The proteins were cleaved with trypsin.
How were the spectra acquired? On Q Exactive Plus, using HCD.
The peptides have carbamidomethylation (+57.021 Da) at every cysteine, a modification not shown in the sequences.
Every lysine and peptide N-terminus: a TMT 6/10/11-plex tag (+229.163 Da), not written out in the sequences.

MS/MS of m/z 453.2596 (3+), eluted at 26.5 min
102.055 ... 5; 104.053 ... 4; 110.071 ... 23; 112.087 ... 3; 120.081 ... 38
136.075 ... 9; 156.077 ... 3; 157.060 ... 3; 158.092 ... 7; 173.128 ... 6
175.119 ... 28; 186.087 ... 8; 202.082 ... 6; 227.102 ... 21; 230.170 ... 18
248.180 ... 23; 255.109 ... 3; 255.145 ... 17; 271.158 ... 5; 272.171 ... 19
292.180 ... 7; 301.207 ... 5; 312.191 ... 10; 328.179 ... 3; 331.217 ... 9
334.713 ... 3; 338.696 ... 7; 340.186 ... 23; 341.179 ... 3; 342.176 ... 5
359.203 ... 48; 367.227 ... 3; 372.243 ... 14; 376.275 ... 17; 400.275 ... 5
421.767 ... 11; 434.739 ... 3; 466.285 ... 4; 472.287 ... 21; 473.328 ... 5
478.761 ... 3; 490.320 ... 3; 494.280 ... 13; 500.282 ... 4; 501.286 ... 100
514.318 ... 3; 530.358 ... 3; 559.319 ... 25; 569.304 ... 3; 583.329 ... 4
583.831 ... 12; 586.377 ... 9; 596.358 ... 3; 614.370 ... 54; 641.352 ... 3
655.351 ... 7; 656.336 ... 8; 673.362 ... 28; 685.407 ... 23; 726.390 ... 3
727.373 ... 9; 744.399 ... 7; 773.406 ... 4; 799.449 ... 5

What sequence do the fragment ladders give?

From precursor m/z 453.2596 and charge 3+, the neutral mass comes to 1356.757 Da.

The y series goes from the C-terminus, and its starting value is water plus a proton (19.018):
y1 175.119: +156.101 = R
y2 272.171: +97.052 = P
y3 359.203: +87.032 = S
y4 472.287: +113.084 = L/I
y5 559.319: +87.032 = S
y6 673.362: +114.043 = N
y7 744.399: +71.037 = A
What remains between the final y ion and the whole peptide (MH+)? 613.37 = a gap, left open

b series read N-terminus first; origin at a proton (1.007):
b1 301.207: +300.200 = A with the terminal +229.16
b2 372.243: +71.036 = A
b3 501.286: +129.043 = E
b4 614.370: +113.084 = L/I
b5 685.407: +71.037 = A
b6 799.449: +114.042 = N

This spectrum was matched to AAEIANSISPR, which has a computed mass of 1356.756 Da. The masses do not tell L from I, so that choice is not read from the ladders.

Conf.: 99%
Fragment matches: 175.119 = y1; 272.171 = y2; 359.203 = y3; 472.287 = y4; 559.319 = y5; 673.362 = y6; 744.399 = y7; 301.207 = b1; 372.243 = b2; 501.286 = b3; 614.370 = b4; 685.407 = b5; 799.449 = b6; 158.092 = y1-NH3; 255.145 = y2-NH3; 342.176 = y3-NH3; 271.158 = y5-H2O^2; 655.351 = y6-H2O; 656.336 = y6-NH3; 328.179 = y6-H2O^2; 726.390 = y7-H2O; 727.373 = y7-NH3; 596.358 = b4-H2O; 586.377 = a4; 186.087 = internal AN; 202.082 = internal NS; 102.055 = Imm-E; 112.087 = Imm-R-NH3; 230.170 = tag ion